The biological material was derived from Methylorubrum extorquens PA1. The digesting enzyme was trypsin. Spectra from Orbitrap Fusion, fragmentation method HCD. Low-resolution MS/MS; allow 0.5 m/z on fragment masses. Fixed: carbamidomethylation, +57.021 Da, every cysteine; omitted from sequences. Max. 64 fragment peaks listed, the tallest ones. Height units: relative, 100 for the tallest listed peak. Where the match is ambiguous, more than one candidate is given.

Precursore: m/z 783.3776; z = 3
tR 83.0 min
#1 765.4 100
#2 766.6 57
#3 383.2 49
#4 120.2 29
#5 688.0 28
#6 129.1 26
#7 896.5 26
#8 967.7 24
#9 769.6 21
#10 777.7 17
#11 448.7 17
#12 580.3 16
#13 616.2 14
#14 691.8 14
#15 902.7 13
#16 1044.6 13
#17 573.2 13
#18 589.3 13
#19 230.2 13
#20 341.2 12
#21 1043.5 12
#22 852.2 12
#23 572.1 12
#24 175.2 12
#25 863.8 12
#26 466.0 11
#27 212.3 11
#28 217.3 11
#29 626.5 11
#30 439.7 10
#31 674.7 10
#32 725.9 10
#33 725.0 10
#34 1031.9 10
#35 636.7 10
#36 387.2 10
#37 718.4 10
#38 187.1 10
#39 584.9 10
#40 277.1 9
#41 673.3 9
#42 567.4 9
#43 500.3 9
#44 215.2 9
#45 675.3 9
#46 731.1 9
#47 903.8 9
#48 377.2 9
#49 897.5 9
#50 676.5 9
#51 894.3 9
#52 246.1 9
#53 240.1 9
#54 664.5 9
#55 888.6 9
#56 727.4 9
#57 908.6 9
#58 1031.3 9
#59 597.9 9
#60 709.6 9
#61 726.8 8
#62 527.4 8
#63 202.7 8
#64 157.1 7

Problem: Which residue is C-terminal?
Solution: Residue: arginine (R).

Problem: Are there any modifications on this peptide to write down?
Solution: No modification to report.

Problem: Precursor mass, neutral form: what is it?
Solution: With 1.00728 as the proton mass, (m/z − 1.00728) × 3 = 2347.111 Da.

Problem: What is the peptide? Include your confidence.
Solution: LTGSWAGAFGQTQFMPTTYQR - 0.99

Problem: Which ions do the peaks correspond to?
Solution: 120.2 immonium F | 157.1 y_1-H2O | 175.2 y_1 | 187.1 a_2 | 215.2 b_2 | 341.2 b_4-H2O | 383.2 y_6 2+ | 527.4 b_5-H2O | 567.4 y_4 | 589.3 b_12 2+ | 673.3 b_7 | 765.4 y_6 | 766.6 y_6 isotope | 777.7 prec-H2O 3+ | 896.5 y_7 | 897.5 y_7 isotope | 902.7 y_16 2+ | 1043.5 y_8

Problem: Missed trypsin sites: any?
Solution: There are none.

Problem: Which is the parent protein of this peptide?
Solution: Lytic murein transglycosylase (BK022_13085, A0A1S1P5H7), residues 175 to 195; it is shared, with other genes numbering 1.